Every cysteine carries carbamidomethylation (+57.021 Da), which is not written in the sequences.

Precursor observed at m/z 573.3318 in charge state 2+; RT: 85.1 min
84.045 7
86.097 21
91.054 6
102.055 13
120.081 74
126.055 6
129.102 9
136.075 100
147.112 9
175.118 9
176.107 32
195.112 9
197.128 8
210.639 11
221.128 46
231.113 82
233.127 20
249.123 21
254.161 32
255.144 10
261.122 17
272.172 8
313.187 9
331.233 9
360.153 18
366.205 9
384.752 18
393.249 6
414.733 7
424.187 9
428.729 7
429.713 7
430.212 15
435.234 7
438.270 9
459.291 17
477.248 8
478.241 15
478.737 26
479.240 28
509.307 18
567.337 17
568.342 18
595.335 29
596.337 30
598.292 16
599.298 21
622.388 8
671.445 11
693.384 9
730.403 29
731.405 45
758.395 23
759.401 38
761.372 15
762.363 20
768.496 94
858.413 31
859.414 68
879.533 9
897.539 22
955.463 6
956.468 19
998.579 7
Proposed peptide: FTEPVIQALK
Match probability: 0.99
Modifications: none
Precursor mass error: -0.1 ppm
Share of listed intensity explained: 39%
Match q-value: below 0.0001
Protein's organism: Bacillus atrophaeus
Measured neutral mass: 1144.649 Da
Annotation:
mz,ion
147.112,y1
331.233,y3
459.291,y4
671.445,y6
768.496,y7
384.752,y7++
897.539,y8
998.579,y9
249.123,b2
129.102,y1-H2O
879.533,y8-H2O
231.113,b2-H2O
360.153,b3-H2O
221.128,a2
313.187,internal IQA
438.270,internal PVIQ
509.307,internal PVIQA
622.388,internal PVIQAL
84.045,Imm-E-H2O
86.097,Imm-L/I
102.055,Imm-E
120.081,Imm-F

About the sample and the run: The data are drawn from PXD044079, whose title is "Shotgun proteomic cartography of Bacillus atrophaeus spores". Taxon: Bacillus atrophaeus ATCC 9372. The sample: strain: ATCC 9372; material: spores; extract: SDS-PAGE single band, trypsin digest. Digested with trypsin. The instrument in this experiment was Q Exactive HF.